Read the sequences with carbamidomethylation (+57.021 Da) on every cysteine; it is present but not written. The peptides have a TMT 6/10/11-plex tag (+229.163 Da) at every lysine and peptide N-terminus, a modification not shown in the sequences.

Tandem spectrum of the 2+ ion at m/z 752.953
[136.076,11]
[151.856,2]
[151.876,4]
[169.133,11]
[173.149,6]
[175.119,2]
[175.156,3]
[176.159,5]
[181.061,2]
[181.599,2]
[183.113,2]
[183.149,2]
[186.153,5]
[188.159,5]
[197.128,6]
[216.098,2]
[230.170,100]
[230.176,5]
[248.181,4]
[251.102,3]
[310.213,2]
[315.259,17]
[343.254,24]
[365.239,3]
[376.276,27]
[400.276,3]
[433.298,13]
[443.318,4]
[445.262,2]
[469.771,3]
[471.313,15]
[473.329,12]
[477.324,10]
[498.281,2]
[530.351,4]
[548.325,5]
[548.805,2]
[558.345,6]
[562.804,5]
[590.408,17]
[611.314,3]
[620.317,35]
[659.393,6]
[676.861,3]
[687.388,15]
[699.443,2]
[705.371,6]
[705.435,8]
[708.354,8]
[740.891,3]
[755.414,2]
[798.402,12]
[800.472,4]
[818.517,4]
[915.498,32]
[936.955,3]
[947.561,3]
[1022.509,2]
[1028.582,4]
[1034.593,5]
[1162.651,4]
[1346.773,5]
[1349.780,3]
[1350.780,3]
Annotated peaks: 376.276 -> y1 +K; 477.324 -> y2 +T; 590.408 -> y3 +L; 705.435 -> y4 +D; 818.517 -> y5 +L; 947.561 -> y6 +E; 1034.593 -> y7 +S; 1162.651 -> y8 +Q; 343.254 -> b1 +L; 471.313 -> b2 +Q; 558.345 -> b3 +S; 687.388 -> b4 +E; 800.472 -> b5 +L; 915.498 -> b6 +D; 1028.582 -> b7 +L; 315.259 -> a1; 443.318 -> a2; 530.351 -> a3; 659.393 -> a4; 230.170 -> tag ion
Proposed peptides: {"LQSELDLTK": "99%"}
Modifications: only the fixed ones; Chemical formula: C61[13C]8H119N13[15N]2O21; Matched intensity: 58%; Backbone bonds with an ion: 8 of 8; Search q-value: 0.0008; Species: Rattus norvegicus; Neutral mass: 1503.891 Da

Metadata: Species sampled: Rattus norvegicus. Peptides were generated by digestion with trypsin. Tandem mass spectra were obtained on Orbitrap Fusion by means of HCD fragmentation.